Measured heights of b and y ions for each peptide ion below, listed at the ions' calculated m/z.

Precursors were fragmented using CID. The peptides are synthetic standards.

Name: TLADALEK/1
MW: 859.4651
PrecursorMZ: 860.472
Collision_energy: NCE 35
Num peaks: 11
276.155 7 y2
286.176 6 b3
389.239 34 y3
401.203 21 b4
460.277 100 y4
472.240 26 b5
575.304 37 y5
585.324 34 b6
646.341 76 y6
714.367 50 b7
759.425 8 y7

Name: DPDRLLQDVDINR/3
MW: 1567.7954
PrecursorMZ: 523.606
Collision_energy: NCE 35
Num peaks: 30
175.119 1 y1
201.627 1 y3++
213.087 2 b2
242.611 2 b4++
289.162 7 y2
299.153 2 b5++
308.674 4 y5++
355.695 14 b6++
366.188 3 y6++
402.246 19 y3
419.725 61 b7++
430.217 17 y7++
477.238 40 b8++
484.215 4 b4
486.759 8 y8++
517.273 100 y4
543.301 2 y9++
584.286 15 b10++
597.299 9 b5
616.341 15 y5
621.352 2 y10++
640.828 4 b11++
678.865 11 y11++
697.849 2 b12++
710.383 21 b6
727.392 3 y12++
731.368 32 y6
838.442 9 b7
859.427 10 y7
953.469 16 b8

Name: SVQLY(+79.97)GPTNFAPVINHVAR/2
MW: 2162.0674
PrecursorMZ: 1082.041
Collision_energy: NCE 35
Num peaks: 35
315.166 1 b3
345.224 1 y3
428.250 2 b4
482.283 6 y4
596.326 17 y5
671.280 7 b5
709.410 19 y6
718.394 1 y13++
728.302 4 b6
746.905 5 y14++
808.479 2 y7
868.419 11 y15++
905.532 100 y8
924.961 9 y16++
926.402 3 b8
959.467 3 b17++
976.569 35 y9
994.985 2 b18++
1038.525 3 y18++
1040.445 4 b9
1123.637 19 y10
1187.513 11 b10
1237.680 9 y11
1258.550 13 b11
1338.728 2 y12
1435.781 20 y13
1454.672 4 b13
1492.802 44 y14
1567.756 3 b14
1681.799 1 b15
1735.832 6 y15
1818.857 2 b16
1848.916 1 y16
1917.926 4 b17
1988.963 5 b18

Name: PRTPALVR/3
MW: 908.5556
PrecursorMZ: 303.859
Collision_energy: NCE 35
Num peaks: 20
127.584 1 b2++
137.597 2 y2++
175.119 100 y1
178.108 4 b3++
194.139 20 y3++
226.634 10 b4++
229.658 2 y4++
254.161 9 b2
262.153 81 b5++
274.187 74 y2
278.184 11 y5++
318.695 21 b6++
328.708 6 y6++
355.209 10 b3
368.229 3 b7++
387.271 87 y3
406.759 10 y7++
458.309 11 y4
523.299 33 b5
555.361 1 y5

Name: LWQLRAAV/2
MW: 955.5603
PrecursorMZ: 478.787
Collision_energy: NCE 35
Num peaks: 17
189.123 2 y2
260.160 2 y3
300.171 49 b2
329.206 2 y6++
349.211 2 b5++
384.729 5 b6++
416.262 13 y4
420.248 75 b7++
422.245 9 y7++
428.229 15 b3
529.346 27 y5
541.313 5 b4
657.404 100 y6
697.414 9 b5
768.452 7 b6
839.489 15 b7
843.484 3 y7

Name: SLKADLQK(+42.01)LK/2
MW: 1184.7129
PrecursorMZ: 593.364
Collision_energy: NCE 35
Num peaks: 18
201.123 2 b2
260.197 2 y2
329.218 4 b3
400.255 13 b4
430.302 8 y3
463.769 3 b8++
493.306 100 y8++
515.282 47 b5
549.848 6 y9++
558.361 10 y4
628.366 23 b6
671.445 26 y5
756.425 3 b7
786.472 39 y6
857.509 79 y7
926.531 5 b8
985.604 15 y8
1039.615 9 b9

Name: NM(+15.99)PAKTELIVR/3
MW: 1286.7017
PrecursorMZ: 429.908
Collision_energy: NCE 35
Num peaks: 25
175.119 11 y1
194.139 5 y3++
250.681 12 y4++
274.187 47 y2
279.639 5 b5++
315.203 5 y5++
330.163 9 b6++
359.138 5 b3
365.727 8 y6++
387.271 100 y3
394.684 31 b7++
429.774 1 y7++
451.226 39 b8++
465.293 1 y8++
500.355 97 y4
507.768 20 b9++
513.819 8 y9++
557.302 7 b10++
558.270 11 b5
587.337 27 y10++
629.398 17 y5
659.318 4 b6
730.446 7 y6
788.361 6 b7
901.445 1 b8

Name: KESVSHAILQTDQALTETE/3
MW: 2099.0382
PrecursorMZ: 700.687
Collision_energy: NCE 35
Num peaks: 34
249.108 12 y2
258.145 1 b2
334.672 2 b6++
370.190 2 b7++
378.151 4 y3
426.732 5 b8++
444.245 2 b4
479.198 10 y4
483.274 11 b9++
531.277 1 b5
547.304 15 b10++
592.282 5 y5
597.828 8 b11++
655.341 11 b12++
663.320 5 y6
668.336 4 b6
719.370 9 b13++
739.373 2 b7
754.889 20 b14++
785.391 2 y14++
791.378 2 y7
811.431 71 b15++
828.907 2 y15++
852.457 6 b8
861.955 44 b16++
906.405 2 y8
921.958 4 y17++
926.476 100 b17++
965.541 2 b9
977.000 60 b18++
986.479 10 y18++
1007.453 3 y9
1135.511 2 y10
1248.595 1 y11

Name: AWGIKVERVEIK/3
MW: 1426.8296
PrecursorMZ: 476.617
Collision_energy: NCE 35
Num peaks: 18
147.113 2 y1
258.124 12 b2
260.197 18 y2
315.145 3 b3
322.708 2 y5++
428.229 4 b4
436.764 3 y7++
470.772 1 b8++
500.811 12 y8++
520.306 2 b9++
557.353 5 y9++
584.827 60 b10++
585.864 100 y10++
641.369 8 b11++
644.409 3 y5
678.904 10 y11++
773.452 1 y6
872.520 2 y7

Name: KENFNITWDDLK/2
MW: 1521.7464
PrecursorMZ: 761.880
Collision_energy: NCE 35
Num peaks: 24
258.145 3 b2
260.197 29 y2
372.188 2 b3
375.224 18 y3
490.251 13 y4
502.756 6 y8++
519.256 5 b4
632.286 3 b10++
633.299 4 b5
676.330 26 y5
688.828 2 b11++
697.833 2 y11++
746.383 27 b6
777.378 61 y6
847.431 13 b7
890.462 23 y7
1004.505 33 y8
1033.510 11 b8
1148.537 32 b9
1151.573 17 y9
1263.564 100 b10
1265.616 39 y10
1376.648 28 b11
1394.659 38 y11

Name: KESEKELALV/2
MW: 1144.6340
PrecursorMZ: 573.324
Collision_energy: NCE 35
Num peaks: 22
231.170 11 y2
258.145 7 b2
302.207 1 y3
345.177 5 b3
401.239 1 y7++
415.292 3 y4
422.724 15 b7++
444.755 4 y8++
458.243 25 b8++
474.219 16 b4
509.277 5 y9++
514.785 100 b9++
544.334 7 y5
602.314 12 b5
672.429 7 y6
731.357 9 b6
801.472 12 y7
844.441 23 b7
888.504 16 y8
915.478 33 b8
1017.546 23 y9
1028.562 7 b9